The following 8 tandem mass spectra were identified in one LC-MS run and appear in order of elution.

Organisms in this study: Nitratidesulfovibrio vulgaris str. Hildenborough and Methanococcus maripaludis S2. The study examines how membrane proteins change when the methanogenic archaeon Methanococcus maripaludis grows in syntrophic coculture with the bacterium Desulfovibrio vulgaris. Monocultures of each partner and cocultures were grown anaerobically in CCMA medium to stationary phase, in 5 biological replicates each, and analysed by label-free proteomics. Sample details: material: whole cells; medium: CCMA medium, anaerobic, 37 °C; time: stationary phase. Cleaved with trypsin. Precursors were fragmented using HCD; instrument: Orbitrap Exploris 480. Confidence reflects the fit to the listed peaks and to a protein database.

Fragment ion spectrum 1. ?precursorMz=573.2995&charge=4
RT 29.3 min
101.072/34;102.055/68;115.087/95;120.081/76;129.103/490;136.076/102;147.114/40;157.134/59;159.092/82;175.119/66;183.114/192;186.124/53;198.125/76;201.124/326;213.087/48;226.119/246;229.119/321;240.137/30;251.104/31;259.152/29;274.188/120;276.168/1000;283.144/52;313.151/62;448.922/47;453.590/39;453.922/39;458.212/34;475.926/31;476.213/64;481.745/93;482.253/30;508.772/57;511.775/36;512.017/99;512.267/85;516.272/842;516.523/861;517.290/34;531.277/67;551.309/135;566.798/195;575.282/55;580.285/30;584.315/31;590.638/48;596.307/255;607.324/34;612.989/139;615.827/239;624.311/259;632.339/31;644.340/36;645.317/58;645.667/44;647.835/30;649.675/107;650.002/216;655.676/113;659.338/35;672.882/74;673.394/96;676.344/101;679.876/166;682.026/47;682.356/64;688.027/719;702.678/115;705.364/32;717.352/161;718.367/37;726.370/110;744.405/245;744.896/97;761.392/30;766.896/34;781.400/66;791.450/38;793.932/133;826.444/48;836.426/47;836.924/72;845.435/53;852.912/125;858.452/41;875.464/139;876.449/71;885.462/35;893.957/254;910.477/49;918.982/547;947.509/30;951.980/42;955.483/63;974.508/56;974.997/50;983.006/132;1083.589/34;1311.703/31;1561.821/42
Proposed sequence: LDPQSYVEKEAIREAGIDTR (confident, 99%)
Order not fixed by the main ion series: V7-E8, A11-E14, A15-G16, I17-D18
Ion assignments: 276.168 = y2 | 516.523 = y18(4+) iso1 | 516.272 = y18(4+) | 688.027 = y18(3+) | 918.982 = y16(2+) | 201.124 = a2 | 229.119 = b2 | 596.307 = b16(3+) | 893.957 = b16(2+) | 226.119 = int. PQ | 615.827 = y11(2+) | 679.876 = y12(2+) | 875.464 = y15(2+) | 612.989 = y16(3+) | 551.309 = y10(2+) | 793.932 = y14(2+) | 983.006 = y17(2+) | 655.676 = y17(3+) | 726.370 = y19(3+) | 136.076 = Imm-Y | 198.125 = int. PQ-CO | 102.055 = Imm-E | 175.119 = y1 | 476.213 = int. PQSY | 313.151 = int. PQS | 575.282 = int. PQSYV | 213.087 = int. DP | 453.922 = y12(3+) iso1 | 453.590 = y12(3+) | 1083.589 = y10-H2O | 101.072 = Imm-Q | 632.339 = y6 | 251.104 = int. SY

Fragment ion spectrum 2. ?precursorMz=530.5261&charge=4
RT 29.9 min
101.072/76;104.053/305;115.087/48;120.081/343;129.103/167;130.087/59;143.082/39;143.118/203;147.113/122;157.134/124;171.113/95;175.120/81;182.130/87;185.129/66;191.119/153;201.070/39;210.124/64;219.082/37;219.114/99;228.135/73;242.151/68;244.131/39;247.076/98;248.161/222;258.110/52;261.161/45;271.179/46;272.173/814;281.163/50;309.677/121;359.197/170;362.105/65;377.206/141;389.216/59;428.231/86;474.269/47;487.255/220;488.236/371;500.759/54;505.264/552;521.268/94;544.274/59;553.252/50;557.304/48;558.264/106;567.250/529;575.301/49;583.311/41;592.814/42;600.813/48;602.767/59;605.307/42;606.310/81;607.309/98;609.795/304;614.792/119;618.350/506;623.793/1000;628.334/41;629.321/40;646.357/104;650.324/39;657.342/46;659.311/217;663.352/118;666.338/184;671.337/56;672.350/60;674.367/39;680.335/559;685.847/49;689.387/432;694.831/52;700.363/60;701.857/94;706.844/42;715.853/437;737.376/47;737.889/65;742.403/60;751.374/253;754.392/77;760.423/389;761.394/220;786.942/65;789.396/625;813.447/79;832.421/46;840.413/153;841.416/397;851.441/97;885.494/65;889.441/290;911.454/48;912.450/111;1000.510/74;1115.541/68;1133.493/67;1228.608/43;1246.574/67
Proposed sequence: MDDGKAERTELLAALQETK (confident, 99%)
Order not fixed by the main ion series: G4-K5, A6-E10
Ion assignments: 623.793 = b11(2+) | 680.335 = b12(2+) | 505.264 = y4 | 567.250 = b10(2+) | 618.350 = y5 | 715.853 = b13(2+) | 689.387 = y6 | 760.423 = y7 | 488.236 = y4-NH3 | 104.053 = Imm-M | 751.374 = b14(2+) | 248.161 = y2 | 487.255 = y4-H2O | 359.197 = y3-H2O | 129.103 = y1-H2O | 377.206 = y3 | 157.134 = int. LA-CO | 147.113 = y1 | 309.677 = y5(2+) | 614.792 = b11-H2O(2+) | 663.352 = y18(3+) | 247.076 = b2 | 101.072 = Imm-Q | 242.151 = int. LQ | 1133.493 = b10 | 1246.574 = b11 | 185.129 = int. LA | 362.105 = b3 | 786.942 = y14(2+) | 130.087 = y1-NH3 | 258.110 = int. QE | 115.087 = int. AA-CO | 706.844 = b13-H2O(2+) | 143.082 = int. AA | 244.131 = y4-H2O(2+) | 219.082 = a2

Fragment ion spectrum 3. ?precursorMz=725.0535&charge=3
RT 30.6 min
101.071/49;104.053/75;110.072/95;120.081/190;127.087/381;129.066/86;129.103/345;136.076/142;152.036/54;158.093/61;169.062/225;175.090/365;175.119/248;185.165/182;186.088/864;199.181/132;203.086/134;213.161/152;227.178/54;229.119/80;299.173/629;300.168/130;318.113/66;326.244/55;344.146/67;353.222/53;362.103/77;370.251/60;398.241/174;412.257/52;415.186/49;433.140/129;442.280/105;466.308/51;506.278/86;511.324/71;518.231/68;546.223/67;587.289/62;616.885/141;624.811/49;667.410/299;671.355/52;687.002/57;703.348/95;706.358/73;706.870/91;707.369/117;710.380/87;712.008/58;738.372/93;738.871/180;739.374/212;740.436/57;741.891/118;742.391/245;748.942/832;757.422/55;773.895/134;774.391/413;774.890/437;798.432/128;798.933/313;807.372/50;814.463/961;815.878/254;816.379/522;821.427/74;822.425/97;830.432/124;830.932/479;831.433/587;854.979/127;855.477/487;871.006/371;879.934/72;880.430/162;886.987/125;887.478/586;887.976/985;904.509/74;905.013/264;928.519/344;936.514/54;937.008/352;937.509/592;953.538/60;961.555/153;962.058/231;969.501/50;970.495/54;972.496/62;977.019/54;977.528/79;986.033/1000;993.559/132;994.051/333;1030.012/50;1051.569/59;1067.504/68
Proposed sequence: AMDDLMYTGLVSRPIHVVR (confident, 99%)
Order not fixed by the main ion series: A1-M2, G9-V18
Ion assignments: 986.033 = y17(2+) | 814.463 = y14(2+) | 748.942 = y13(2+) | 871.006 = y15(2+) | 175.090 = a2 | 928.519 = y16(2+) | 667.410 = y12(2+) | 175.119 = y1 | 136.076 = Imm-Y | 616.885 = y11(2+) | 203.086 = b2 | 433.140 = b4 | 110.072 = Imm-H | 977.528 = y17-NH3(2+) | 362.103 = int. MDD | 104.053 = Imm-M | 518.231 = a5 | 344.146 = int. DDL | 546.223 = b5 | 318.113 = b3 | 158.093 = y1-NH3 | 740.436 = y13-NH3(2+) | 977.019 = y17-H2O(2+)
Likely co-fragmented peptide: GQLVILAATNRPDSIDM[Oxidation]ALR (3+), giving 186.088 = b2 | 299.173 = b3 | 398.241 = b4 | 506.278 = y4 | 511.324 = b5 | 821.427 = y7

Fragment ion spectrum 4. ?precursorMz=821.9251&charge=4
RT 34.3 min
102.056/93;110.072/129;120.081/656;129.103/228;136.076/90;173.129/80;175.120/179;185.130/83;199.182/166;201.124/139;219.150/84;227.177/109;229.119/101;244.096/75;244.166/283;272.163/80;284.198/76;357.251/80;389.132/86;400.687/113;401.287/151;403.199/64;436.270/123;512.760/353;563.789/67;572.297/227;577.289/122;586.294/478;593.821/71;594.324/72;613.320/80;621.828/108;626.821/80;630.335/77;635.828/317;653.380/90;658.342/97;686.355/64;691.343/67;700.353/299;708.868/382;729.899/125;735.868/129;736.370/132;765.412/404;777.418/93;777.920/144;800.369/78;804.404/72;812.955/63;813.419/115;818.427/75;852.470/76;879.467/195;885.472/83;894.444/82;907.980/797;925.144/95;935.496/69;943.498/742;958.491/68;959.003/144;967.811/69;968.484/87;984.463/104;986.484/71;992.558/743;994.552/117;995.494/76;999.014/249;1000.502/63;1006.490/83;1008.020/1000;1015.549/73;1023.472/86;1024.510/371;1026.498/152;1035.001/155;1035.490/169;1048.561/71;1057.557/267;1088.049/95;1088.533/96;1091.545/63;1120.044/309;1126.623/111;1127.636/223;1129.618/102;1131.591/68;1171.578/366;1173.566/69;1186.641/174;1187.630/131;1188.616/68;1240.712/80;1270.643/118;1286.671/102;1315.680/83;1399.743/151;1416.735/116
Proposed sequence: GKHITVTDGDFVEAGDLLTEGHPELHDILR (confident, 99%)
Order not fixed by the main ion series: G1-I4, T5-D8, D16-L17, P23-L25, H26-D27
Ion assignments: 1008.020 = y18(2+) | 907.980 = y16(2+) | 992.558 = y8 | 943.498 = y17(2+) | 120.081 = Imm-F | 586.294 = b11(2+) | 765.412 = y13(2+) | 708.868 = y12(2+) | 1024.510 = b10 | 1171.578 = b11 | 512.760 = b10(2+) | 635.828 = b12(2+) | 700.353 = b13(2+) | 1057.557 = y19(2+) | 999.014 = y18-H2O(2+) | 879.467 = y15(2+) | 175.120 = y1 | 1186.641 = y10 | 199.182 = int. LL-CO | 401.287 = y3 | 201.124 = int. TV | 736.370 = b14(2+) iso1 | 110.072 = Imm-H | 735.868 = b14(2+) | 436.270 = b4 | 577.289 = b11-H2O(2+) | 1270.643 = b12 | 1416.735 = y12 | 227.177 = int. LL | 1129.618 = y9 | 229.119 = int. VE | 658.342 = y11(2+) | 102.056 = Imm-E | 653.380 = y5 | 389.132 = int. TDGD | 1315.680 = y11 | 1006.490 = b10-H2O | 173.129 = int. TV-CO | 626.821 = b12-H2O(2+) | 852.470 = b8 | 244.096 = int. AGD | 594.324 = y10(2+) iso1 | 593.821 = y10(2+) | 1188.616 = y21(2+) | 691.343 = b13-H2O(2+) | 812.955 = y14-H2O(2+)

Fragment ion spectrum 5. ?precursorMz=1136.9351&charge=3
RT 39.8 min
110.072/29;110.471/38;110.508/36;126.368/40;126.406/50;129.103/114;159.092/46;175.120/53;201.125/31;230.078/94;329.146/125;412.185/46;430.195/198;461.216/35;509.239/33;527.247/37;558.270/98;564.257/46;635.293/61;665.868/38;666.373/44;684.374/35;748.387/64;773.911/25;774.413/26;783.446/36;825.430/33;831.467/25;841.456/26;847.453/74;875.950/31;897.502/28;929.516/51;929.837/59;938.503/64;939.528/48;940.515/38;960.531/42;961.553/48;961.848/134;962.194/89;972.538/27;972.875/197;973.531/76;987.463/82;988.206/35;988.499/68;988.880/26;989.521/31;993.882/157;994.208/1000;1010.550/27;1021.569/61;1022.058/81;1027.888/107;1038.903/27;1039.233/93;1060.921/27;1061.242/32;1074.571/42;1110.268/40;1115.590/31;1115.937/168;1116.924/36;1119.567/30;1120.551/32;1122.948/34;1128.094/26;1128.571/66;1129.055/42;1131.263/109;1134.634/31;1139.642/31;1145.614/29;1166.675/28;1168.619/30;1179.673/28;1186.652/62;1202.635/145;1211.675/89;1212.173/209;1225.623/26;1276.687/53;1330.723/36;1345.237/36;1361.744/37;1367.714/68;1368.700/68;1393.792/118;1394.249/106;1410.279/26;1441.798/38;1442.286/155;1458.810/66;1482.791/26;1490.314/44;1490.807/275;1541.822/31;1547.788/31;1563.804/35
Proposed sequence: NDVTPPPHEPGLLPVWLSEKGANLVIAGGM[Oxidation]GAR (confident, 99%)
Order not fixed by the main ion series: N1-D2, P6-E9, P10-G11, P14-V15, W16-L17, S18-E19, G28-A32
Ion assignments: 1212.173 = y24(2+) iso1 | 430.195 = b4 | 1202.635 = y13 | 329.146 = b3 | 1131.263 = parent-NH3(3+) | 558.270 = int. PPPHE | 230.078 = b2 | 1211.675 = y24(2+) | 987.463 = b9 | 847.453 = y9 | 1367.714 = b13 | 1128.571 = y12-NH3 | 748.387 = y8 | 635.293 = y7 | 175.120 = y1 | 564.257 = y6 | 159.092 = Imm-W | 412.185 = b4-H2O | 1490.314 = y29(2+) | 666.373 = y14(2+) iso1 | 960.531 = y10 | 1074.571 = y11 | 665.868 = y14(2+) | 1441.798 = y28(2+) | 527.247 = b5 | 1330.723 = y14 | 783.446 = y9-CH4SO | 461.216 = int. PPHE | 1563.804 = b15 | 509.239 = b5-H2O | 1134.634 = y22(2+) | 1145.614 = y12 | 110.072 = Imm-H | 1179.673 = y24-CH4SO(2+) | 774.413 = y16(2+) iso1 | 773.911 = y16(2+)

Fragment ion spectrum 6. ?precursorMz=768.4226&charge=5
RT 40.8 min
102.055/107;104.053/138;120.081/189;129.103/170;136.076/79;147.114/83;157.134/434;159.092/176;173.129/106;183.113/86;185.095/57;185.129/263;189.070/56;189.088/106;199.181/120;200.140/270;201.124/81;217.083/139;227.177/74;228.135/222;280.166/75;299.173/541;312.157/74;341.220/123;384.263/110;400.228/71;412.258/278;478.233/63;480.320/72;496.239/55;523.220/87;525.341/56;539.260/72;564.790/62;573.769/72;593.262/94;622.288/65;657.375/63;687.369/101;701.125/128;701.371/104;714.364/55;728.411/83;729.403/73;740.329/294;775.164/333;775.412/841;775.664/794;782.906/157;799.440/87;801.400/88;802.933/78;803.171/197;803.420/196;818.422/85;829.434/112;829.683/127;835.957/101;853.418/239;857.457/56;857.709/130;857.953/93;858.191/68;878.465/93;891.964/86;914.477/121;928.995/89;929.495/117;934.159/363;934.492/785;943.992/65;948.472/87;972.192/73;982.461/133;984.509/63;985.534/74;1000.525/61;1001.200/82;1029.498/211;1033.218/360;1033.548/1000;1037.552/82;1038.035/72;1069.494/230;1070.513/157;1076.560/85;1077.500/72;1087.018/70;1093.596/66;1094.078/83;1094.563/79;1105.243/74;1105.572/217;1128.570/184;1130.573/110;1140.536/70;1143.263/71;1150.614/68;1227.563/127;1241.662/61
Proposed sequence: ALNLLSEPSLPAHFVRPPSGDLVWIVDDAAARGPEK (fairly confident, 90%)
Order not fixed by the main ion series: A1-L2, S6-E7, P8-L10, P11-V23, A31-E35
Ion assignments: 1033.548 = y29(3+) iso1 | 934.492 = y26(3+) iso1 | 299.173 = b3 | 157.134 = a2 | 934.159 = y26(3+) | 1033.218 = y29(3+) | 412.258 = b4 | 185.129 = b2 | 1105.572 = y31(3+) iso1 | 1029.498 = y10 | 120.081 = Imm-F | 1128.570 = y11 | 159.092 = Imm-W | 129.103 = y1-H2O | 341.220 = int. LNL | 914.477 = y9 | 384.263 = a4 | 102.055 = Imm-E | 799.440 = y8 | 728.411 = y7 | 147.114 = y1 | 1037.552 = b29(3+) | 1105.243 = y31(3+) | 1038.035 = y20-H2O(2+) | 400.228 = y8(2+) | 657.375 = y6 | 564.790 = y11(2+) | 1241.662 = y12 | 525.341 = b5 | 714.364 = y13(2+)
Likely co-fragmented peptide: MGAGEKLNFESASEIFDEMAK (3+), giving 189.070 = b2 | 478.233 = y4 | 593.262 = y5 | 740.329 = y6 | 801.400 = b8 | 853.418 = y7 | 948.472 = b9 | 982.461 = y8 | 1069.494 = y9 | 1140.536 = y10 | 1227.563 = y11

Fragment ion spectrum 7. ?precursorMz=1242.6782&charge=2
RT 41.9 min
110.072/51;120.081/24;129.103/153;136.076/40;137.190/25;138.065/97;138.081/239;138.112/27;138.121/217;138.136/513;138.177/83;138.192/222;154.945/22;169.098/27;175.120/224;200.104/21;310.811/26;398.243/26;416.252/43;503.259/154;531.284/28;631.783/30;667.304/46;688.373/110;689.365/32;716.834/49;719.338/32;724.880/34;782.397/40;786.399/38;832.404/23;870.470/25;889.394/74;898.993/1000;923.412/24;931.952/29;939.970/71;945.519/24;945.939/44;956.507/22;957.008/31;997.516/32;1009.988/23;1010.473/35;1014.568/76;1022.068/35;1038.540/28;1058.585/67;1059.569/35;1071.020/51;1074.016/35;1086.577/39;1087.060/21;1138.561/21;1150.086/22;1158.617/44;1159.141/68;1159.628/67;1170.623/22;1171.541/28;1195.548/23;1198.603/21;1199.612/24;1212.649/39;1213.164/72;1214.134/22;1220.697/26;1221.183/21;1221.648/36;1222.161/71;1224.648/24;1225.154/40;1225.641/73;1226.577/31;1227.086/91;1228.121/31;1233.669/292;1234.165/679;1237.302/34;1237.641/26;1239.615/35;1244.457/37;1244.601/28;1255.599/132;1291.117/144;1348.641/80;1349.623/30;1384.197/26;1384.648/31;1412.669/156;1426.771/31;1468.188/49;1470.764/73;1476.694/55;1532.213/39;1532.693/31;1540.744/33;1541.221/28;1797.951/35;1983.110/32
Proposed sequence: APLKYDGLRPWEILLSEAQER (confident, 99%)
Order not fixed by the main ion series: A1-P2, L3-Y5, L8-R9, P10-E12, S16-E17, A18-E20
Ion assignments: 898.993 = y15(2+) | 1234.165 = parent-NH3(2+) | 1233.669 = parent-H2O(2+) | 175.120 = y1 | 503.259 = y4 | 688.373 = b6 | 1014.568 = b9 | 1470.764 = y12 | 1058.585 = y9 | 1158.617 = y19(2+) | 136.076 = Imm-Y | 719.338 = y6 | 957.008 = y16(2+) iso1 | 1426.771 = b12 | 169.098 = b2 | 870.470 = y14(2+) | 945.519 = y8 | 832.404 = y7 | 956.507 = y16(2+) | 1150.086 = y19-NH3(2+) | 1170.623 = y10-NH3

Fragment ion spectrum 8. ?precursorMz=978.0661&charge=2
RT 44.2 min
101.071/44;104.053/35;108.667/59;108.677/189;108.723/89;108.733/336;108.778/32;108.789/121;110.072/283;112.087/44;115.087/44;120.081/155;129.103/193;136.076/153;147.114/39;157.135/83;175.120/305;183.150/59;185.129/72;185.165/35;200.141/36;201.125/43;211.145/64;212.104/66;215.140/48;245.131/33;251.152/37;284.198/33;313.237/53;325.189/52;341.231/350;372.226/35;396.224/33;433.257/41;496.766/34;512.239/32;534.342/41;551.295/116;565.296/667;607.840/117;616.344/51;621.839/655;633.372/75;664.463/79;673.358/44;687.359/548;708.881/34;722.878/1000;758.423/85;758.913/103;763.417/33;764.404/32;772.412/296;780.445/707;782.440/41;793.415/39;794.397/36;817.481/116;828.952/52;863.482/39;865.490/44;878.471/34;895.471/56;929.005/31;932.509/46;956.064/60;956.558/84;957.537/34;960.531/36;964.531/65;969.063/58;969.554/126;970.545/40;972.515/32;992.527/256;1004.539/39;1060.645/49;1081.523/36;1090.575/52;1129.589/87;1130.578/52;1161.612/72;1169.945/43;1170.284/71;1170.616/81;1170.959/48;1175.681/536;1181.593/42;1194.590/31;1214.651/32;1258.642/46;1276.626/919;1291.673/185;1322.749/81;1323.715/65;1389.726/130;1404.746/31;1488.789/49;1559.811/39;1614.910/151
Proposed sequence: ALRPILPLGEDFPFTLR (confident, 99%)
Order not fixed by the main ion series: A1-L2, P4-I5, P7-L8, G9-E10, P13-L16
Ion assignments: 780.445 = y6 | 1175.681 = b11 | 341.231 = b3 | 175.120 = y1 | 1291.673 = y11 | 120.081 = Imm-F | 1614.910 = y14 | 969.554 = parent-NH3(2+) | 157.135 = a2 | 1322.749 = b12 | 633.372 = y5 | 185.129 = b2 | 969.063 = parent-H2O(2+) | 895.471 = y7 | 313.237 = a3 | 616.344 = y5-NH3 | 1060.645 = b10 | 112.087 = Imm-R-NH3 | 534.342 = b5-NH3 | 1081.523 = y9 | 372.226 = y3-NH3 | 763.417 = y6-NH3 | 512.239 = int. PLGED | 1404.746 = y12